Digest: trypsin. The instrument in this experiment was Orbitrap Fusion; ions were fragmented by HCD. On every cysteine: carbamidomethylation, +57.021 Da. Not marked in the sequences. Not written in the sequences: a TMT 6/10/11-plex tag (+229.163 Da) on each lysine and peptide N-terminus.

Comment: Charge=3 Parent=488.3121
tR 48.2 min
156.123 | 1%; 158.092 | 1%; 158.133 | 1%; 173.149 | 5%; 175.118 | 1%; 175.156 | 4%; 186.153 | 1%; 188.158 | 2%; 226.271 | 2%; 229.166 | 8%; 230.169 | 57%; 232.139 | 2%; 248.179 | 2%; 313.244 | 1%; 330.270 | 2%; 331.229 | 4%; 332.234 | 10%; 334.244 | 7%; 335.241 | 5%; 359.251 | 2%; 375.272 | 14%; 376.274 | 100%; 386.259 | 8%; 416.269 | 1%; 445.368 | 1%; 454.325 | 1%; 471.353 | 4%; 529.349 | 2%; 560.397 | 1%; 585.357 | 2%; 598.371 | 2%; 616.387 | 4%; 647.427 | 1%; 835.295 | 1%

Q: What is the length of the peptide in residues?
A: It has 10 residues.

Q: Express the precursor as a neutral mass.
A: Subtract 1.00728 from the m/z and multiply the result by 3: 1461.914 Da.

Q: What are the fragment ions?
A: 376.27: y1 +K, 560.40: y3 +AL, 647.43: y4 +S, 416.27: b2 +SV, 529.35: b3 +I, 616.39: b4 +S, 359.25: y1-NH3, 598.37: b4-H2O, 230.17: cleaved tag

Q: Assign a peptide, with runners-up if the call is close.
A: SVISVTSALK
Confidence: almost certain

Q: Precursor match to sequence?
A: Theory gives m/z 488.3130; the error is then -1.9 ppm.

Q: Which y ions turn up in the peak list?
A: y1, y3 and y4.

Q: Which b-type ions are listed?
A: b2, b3 and b4.

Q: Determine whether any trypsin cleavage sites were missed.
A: It has none.